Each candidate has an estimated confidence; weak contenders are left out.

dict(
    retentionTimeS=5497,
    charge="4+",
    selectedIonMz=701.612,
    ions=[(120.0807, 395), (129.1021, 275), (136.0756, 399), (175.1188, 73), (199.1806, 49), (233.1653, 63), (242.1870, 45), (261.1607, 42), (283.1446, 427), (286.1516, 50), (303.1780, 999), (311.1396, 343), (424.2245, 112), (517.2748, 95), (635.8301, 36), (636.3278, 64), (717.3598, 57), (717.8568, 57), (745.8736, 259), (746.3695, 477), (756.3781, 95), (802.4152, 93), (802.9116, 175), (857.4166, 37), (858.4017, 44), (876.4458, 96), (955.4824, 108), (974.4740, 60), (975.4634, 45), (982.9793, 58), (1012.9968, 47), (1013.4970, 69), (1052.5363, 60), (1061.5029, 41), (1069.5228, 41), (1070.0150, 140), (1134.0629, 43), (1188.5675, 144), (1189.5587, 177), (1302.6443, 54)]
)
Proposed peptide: YFLLKNDGTFIGYKERPQ(deam)DVDQR (good)
Chemical formula: C127H191N33O39; Intensity explained: 77%; Taxon: Homo sapiens; Order taken from the database: Y1-F2, G8-T9, K14-R16, P17-D19, V20-D21
Identified fragments: 120.0807 (imm(F)); 136.0756 (imm(Y)); 175.1188 (y1); 233.1653 (internal-FL-28); 242.1870 (internal-LK); 261.1607 (internal-FL); 283.1446 (a2); 286.1516 (y2-17); 303.1780 (y2); 311.1396 (b2); 424.2245 (b3); 517.2748 (y4); 636.3278 (y10^2); 717.8568 (y11^2); 746.3695 (y12^2); 756.3781 (y19^3); 802.9116 (y13^2); 858.4017 (y7); 876.4458 (y14^2); 955.4824 (y16^2); 1012.9968 (y17^2); 1013.4970 (y17^2+i); 1052.5363 (b9); 1061.5029 (y18-17^2); 1070.0150 (y18^2); 1134.0629 (y19^2)

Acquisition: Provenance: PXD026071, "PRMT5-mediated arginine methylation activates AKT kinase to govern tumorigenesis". Species of origin: Homo sapiens. Experimental condition: strain: HEK293T; material: cells; genotype: HA-AKT1 overexpression; time: 48 h post transfection; extract: HA immunoprecipitation, AKT1 gel band. The protein sample was treated with trypsin for digestion. Data were collected with HCD fragmentation on Orbitrap Fusion Lumos.